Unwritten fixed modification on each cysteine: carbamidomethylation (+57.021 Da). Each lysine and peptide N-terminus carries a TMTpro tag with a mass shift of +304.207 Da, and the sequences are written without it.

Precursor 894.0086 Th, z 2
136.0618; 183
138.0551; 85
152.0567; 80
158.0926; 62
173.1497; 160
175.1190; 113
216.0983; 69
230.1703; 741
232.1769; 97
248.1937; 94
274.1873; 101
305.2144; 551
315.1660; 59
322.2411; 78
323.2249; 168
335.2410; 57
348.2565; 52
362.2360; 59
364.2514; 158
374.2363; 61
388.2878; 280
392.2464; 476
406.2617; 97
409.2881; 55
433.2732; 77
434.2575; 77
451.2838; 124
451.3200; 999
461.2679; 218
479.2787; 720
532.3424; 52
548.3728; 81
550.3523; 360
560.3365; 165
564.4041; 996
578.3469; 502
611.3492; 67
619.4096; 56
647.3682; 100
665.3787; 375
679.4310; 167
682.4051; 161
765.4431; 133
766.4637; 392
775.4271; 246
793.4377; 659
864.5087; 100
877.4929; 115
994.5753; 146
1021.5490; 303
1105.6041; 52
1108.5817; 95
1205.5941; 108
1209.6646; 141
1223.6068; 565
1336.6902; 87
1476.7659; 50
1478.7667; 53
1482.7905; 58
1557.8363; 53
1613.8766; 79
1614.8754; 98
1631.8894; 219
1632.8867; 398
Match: SSVSQVESDLK 99%
Modifications: only the fixed ones; Elemental formula: C64[13C]14H133N15[15N]4O27; Mass error: +3.2 ppm; Intensity explained: 68%; Bond coverage: 9 of 10; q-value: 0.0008; Taxon: Mus musculus; Neutral mass: 1786.003 Da; Order not shown by the fragments: V6-E7
Assigned peaks:
136.0618; 183 (unassigned)
138.0551; 85 (unassigned)
152.0567; 80 (unassigned)
158.0926; 62 (unassigned)
173.1497; 160 (unassigned)
175.1190; 113 (unassigned)
216.0983; 69 (int(SQ))
230.1703; 741 (unassigned)
232.1769; 97 (unassigned)
248.1937; 94 (unassigned)
274.1873; 101 (unassigned)
305.2144; 551 (whole tag)
315.1660; 59 (int(VSQ))
322.2411; 78 (unassigned)
323.2249; 168 (unassigned)
335.2410; 57 (unassigned)
348.2565; 52 (unassigned)
362.2360; 59 (unassigned)
364.2514; 158 (a1)
374.2363; 61 (unassigned)
388.2878; 280 (unassigned)
392.2464; 476 (b1)
406.2617; 97 (unassigned)
409.2881; 55 (unassigned)
433.2732; 77 (unassigned)
434.2575; 77 (unassigned)
451.2838; 124 (a2)
451.3200; 999 (y1)
461.2679; 218 (b2-H2O)
479.2787; 720 (b2)
532.3424; 52 (unassigned)
548.3728; 81 (unassigned)
550.3523; 360 (a3)
560.3365; 165 (b3-H2O)
564.4041; 996 (y2)
578.3469; 502 (b3)
611.3492; 67 (unassigned)
619.4096; 56 (unassigned)
647.3682; 100 (b4-H2O)
665.3787; 375 (b4)
679.4310; 167 (y3)
682.4051; 161 (unassigned)
765.4431; 133 (a5)
766.4637; 392 (y4)
775.4271; 246 (b5-H2O)
793.4377; 659 (b5)
864.5087; 100 (unassigned)
877.4929; 115 (y5-H2O)
994.5753; 146 (y6)
1021.5490; 303 (b7)
1105.6041; 52 (y7-NH3)
1108.5817; 95 (b8)
1205.5941; 108 (b9-H2O)
1209.6646; 141 (y8)
1223.6068; 565 (b9)
1336.6902; 87 (b10)
1476.7659; 50 (unassigned)
1478.7667; 53 (unassigned)
1482.7905; 58 (unassigned)
1557.8363; 53 (unassigned)
1613.8766; 79 (unassigned)
1614.8754; 98 (unassigned)
1631.8894; 219 (unassigned)
1632.8867; 398 (unassigned)

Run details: Sample organism: Mus musculus. Sample details: run type: fraction series; material: leukemia cells from xenograft; health: CRLF2-rearranged Ph-like B-cell acute lymphoblastic leukemia; treatment: ruxolitinib in vivo; extract: TiO2 phosphopeptide enrichment; mixed channels: ruxolitinib 0, 3, 7, 28, 56 days in two xenograft models; fraction: 18. Protein cleavage by trypsin. The measurements used Q Exactive HF as the mass spectrometer and HCD for fragmentation.